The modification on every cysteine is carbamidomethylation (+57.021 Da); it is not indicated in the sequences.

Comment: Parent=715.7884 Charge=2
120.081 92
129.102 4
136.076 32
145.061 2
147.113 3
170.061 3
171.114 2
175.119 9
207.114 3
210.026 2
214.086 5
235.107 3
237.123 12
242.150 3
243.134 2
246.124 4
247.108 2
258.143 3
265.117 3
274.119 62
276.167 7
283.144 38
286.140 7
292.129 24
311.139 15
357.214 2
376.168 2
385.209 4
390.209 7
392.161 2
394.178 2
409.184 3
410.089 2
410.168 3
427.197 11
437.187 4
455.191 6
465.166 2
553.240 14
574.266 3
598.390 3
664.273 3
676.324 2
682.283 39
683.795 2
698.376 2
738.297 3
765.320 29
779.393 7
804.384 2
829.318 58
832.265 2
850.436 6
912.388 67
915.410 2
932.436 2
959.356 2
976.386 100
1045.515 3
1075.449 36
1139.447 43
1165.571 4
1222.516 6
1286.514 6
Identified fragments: 175.12 is y1, 276.17 is y2, 390.21 is y3, 553.24 is y4, 682.28 is y5, 829.32 is y6, 976.39 is y7, 1139.45 is y8, 1286.51 is y9, 145.06 is b2, 292.13 is b3, 455.19 is b4, 664.27 is y5-H2O, 765.32 is y6-CH4SO, 912.39 is y7-CH4SO, 959.36 is y7-NH3, 1075.45 is y8-CH4SO, 1222.52 is y9-CH4SO, 274.12 is b3-H2O, 427.20 is a4, 207.11 is internal SF-CO, 235.11 is internal SF, 283.14 is internal FY-CO, 311.14 is internal FY, 120.08 is imm(F), 136.08 is imm(Y)
Candidate peptides:
* GSFYFM(+15.99)EM(+31.99)NTR, highly likely
Formula: C61H87N15O21S2
Calculated mass: 1429.5642 Da
Precursor mass error: -1.4 ppm
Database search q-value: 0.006

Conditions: Organism(s): Arabidopsis thaliana. Sample conditions: strain: Col-0; material: root; treatment: biotin 150 µM, 1 h; extract: streptavidin pull-down of biotinylated proteins. Enzymatic digestion was performed using trypsin. The spectra were recorded on Q Exactive HF. Note that fragments of known charge are reported as if singly charged.